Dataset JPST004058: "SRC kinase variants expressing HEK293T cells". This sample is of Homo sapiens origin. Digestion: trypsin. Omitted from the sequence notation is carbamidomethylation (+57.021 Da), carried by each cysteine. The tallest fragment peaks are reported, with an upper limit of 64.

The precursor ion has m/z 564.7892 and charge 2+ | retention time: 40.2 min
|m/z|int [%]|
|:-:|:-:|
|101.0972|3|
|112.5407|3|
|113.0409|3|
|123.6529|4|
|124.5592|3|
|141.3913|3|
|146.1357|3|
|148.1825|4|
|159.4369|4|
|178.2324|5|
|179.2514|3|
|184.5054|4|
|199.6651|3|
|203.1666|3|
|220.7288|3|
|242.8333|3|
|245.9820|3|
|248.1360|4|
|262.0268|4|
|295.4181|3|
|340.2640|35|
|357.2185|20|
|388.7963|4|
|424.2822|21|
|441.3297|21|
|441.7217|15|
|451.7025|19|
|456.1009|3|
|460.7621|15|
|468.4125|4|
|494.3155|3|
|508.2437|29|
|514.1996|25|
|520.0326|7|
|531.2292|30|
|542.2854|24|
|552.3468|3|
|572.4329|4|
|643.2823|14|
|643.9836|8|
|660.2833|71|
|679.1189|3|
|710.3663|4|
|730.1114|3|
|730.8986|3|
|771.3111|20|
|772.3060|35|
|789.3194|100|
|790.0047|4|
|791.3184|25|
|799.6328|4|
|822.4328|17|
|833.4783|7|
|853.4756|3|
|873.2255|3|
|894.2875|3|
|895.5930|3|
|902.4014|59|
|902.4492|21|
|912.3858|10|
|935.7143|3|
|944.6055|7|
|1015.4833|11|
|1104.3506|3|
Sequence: LLLEEIY(+79.97)R (confidence 99%)
PTMs: phosphorylation on Y7
Calculated monoisotopic mass: 1127.5628 Da
Error: +0.9 ppm
Share of listed intensity explained: 55%
Backbone bonds with an ion: 5 of 7
Taxon: Homo sapiens
Neutral mass: 1127.564 Da
Ion assignments: 789.3194 -> y5+, 660.2833 -> y4+, 902.4014 -> y6+, 340.2640 -> b3+, 772.3060 -> y5-NH3+, 531.2292 -> y3+, 508.2437 -> y7++, 514.1996 -> y3-NH3+, 771.3111 -> y5-H2O+, 451.7025 -> y6++, 1015.4833 -> y7+